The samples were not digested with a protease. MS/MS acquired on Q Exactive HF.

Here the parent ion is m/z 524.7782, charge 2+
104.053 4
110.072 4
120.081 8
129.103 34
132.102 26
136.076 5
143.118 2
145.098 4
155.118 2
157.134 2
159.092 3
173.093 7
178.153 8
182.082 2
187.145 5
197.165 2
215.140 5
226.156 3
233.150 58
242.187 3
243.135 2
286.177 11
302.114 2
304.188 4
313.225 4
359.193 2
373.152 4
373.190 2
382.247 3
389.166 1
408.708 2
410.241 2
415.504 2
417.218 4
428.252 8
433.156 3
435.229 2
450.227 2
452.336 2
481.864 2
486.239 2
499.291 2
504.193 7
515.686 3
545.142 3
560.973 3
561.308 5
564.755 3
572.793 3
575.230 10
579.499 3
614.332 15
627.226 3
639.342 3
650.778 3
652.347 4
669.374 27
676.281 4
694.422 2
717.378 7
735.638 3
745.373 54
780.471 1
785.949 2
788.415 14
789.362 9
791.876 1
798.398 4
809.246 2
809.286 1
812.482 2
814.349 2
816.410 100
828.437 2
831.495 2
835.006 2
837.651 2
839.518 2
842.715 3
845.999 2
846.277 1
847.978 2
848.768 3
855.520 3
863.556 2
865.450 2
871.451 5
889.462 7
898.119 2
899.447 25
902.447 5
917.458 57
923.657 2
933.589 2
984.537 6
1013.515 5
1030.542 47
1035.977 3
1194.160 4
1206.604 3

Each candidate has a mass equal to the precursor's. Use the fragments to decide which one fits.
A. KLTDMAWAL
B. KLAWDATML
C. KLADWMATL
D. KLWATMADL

Best fit: C
Count the b and y ions that match: 3 for A, 6 for B, 13 for C and 3 for D.

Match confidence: 0.99
Labelled peaks: {"132.10": "y1 +L", "233.15": "y2 +T", "304.19": "y3 +A", "435.23": "y4 +M", "242.19": "b2 +KL", "313.23": "b3 +A", "428.25": "b4 +D", "614.33": "b5 +W", "745.37": "b6 +M", "373.19": "b6++", "816.41": "b7 +A", "408.71": "b7++", "917.46": "b8 +T", "215.14": "y2-H2O", "286.18": "y3-H2O", "417.22": "y4-H2O", "789.36": "y7-H2O", "902.45": "y8-H2O", "410.24": "b4-H2O", "798.40": "b7-H2O", "899.45": "b8-H2O", "450.23": "b8-H2O++", "717.38": "a6", "788.42": "a7", "889.46": "a8", "145.10": "internal AT-CO", "173.09": "internal AT", "302.11": "internal DW", "373.15": "internal ADW", "389.17": "internal WMA", "433.16": "internal DWM", "486.24": "internal LADW", "504.19": "internal ADWM", "104.05": "imm. M", "159.09": "imm. W"}